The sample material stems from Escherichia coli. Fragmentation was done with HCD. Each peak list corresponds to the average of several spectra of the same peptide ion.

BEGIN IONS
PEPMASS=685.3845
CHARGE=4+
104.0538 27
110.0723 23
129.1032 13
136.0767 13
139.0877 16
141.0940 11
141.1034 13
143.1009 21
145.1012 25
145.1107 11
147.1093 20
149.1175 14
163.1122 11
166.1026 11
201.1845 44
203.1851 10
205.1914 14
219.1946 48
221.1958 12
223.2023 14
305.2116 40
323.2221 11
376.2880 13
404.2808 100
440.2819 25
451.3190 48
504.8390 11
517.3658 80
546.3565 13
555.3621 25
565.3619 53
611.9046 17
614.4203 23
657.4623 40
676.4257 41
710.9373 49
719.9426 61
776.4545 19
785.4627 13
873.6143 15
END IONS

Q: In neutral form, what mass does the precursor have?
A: By the relation M = (m/z − 1.00728) × 4, M is 2737.509 Da.

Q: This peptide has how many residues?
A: A total of 17 residues.

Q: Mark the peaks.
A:
ion	m/z
y1	451.3190
y2	565.3619
b4^2	504.8390
b5^2	555.3621
b6^2	611.9046
b7^2	676.4257
b8^2	719.9426
b9^2	785.4627
b5-18^2	546.3565
b8-18^2	710.9373
b9-18^2	776.4545
Imm-M	104.0538
tag ion	305.2116

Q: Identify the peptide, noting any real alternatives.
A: [iTRAQ8plex]-K[iTRAQ8plex]LSATLESMFADDGVNK[iTRAQ8plex]
Confidence: 0.99